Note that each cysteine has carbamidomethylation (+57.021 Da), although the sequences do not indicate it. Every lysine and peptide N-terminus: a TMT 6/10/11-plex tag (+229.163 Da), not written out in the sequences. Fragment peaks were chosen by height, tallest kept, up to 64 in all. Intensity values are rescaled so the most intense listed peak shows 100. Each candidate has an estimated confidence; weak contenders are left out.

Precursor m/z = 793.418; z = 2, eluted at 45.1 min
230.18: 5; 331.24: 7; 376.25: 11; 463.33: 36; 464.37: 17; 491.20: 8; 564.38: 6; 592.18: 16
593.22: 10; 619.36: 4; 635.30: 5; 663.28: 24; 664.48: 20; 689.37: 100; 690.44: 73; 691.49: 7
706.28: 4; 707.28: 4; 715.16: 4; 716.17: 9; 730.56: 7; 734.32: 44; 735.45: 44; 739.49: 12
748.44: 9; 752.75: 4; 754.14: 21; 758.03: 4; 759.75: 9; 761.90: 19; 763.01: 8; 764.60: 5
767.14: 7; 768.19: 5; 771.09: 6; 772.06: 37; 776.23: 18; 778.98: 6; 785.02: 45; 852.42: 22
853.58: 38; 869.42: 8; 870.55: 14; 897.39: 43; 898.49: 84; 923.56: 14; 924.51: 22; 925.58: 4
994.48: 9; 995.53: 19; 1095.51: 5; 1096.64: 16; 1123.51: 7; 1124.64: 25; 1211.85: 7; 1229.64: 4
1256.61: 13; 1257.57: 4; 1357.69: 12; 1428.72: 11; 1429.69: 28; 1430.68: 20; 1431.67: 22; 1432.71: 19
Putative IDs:
* TCTAAYPESK: 99%
Theoretical neutral mass: 1584.8223 Da
Matched intensity: 32%
Cleavages seen: 7 of 9
Specificity: one end was not made by the enzyme
Order not fixed by the main ion series: T3-A4, P7-E8
Peak assignments: 376.25 -> y1, 463.33 -> y2, 689.37 -> y4, 852.42 -> y5, 923.56 -> y6, 331.24 -> b1, 491.20 -> b2, 663.28 -> b4, 734.32 -> b5, 897.39 -> b6, 1123.51 -> b8, 619.36 -> y9-H2O 2+, 564.38 -> a3, 635.30 -> a4, 706.28 -> a5, 869.42 -> a6, 592.18 -> b3 or y3, 994.48 -> y7 or b7

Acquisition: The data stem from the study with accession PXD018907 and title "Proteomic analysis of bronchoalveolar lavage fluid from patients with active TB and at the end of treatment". Organism of origin: Homo sapiens. Experimental condition: material: bronchoalveolar lavage fluid supernatant; mixed groups: active TB pretreatment and end of treatment in one TMT set; extract: albumin and IgG depleted, C18 StageTip fractionated peptides; fraction: fraction 2. The digestion used trypsin. The spectra come from Orbitrap Fusion Lumos, and fragmentation was by CID. Low-resolution MS/MS; allow 0.5 m/z on fragment masses.